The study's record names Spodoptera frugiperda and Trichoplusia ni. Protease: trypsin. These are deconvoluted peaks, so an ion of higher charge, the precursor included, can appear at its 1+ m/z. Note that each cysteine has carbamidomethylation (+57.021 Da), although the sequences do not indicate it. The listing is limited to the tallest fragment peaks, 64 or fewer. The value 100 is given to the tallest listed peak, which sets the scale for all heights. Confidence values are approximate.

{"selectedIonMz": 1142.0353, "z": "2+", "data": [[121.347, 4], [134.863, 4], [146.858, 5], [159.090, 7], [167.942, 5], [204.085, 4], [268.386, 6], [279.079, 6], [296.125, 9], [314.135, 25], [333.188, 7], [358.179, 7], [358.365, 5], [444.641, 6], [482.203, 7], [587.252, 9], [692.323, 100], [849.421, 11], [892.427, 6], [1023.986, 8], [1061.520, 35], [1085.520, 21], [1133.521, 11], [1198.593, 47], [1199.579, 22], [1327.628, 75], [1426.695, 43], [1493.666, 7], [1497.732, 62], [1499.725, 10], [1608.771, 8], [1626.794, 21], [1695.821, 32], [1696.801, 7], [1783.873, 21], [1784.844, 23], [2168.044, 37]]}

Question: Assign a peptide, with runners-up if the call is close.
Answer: {"DPTWSAQAVEHNVGVPMMGTR": "near certain, 99%"}

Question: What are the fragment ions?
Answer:
y6: 692.323
y12: 1327.628
y14: 1497.732
y11: 1198.593
y13: 1426.695
y20: 2168.044
y10: 1061.520
b3: 314.135
y17: 1783.873
p-NH3++: 1133.521
b3-H2O: 296.125
b5: 587.252
y15-NH3: 1608.771
imm W: 159.090
y16: 1696.801
b4-H2O: 482.203
y3: 333.188
y17++: 892.427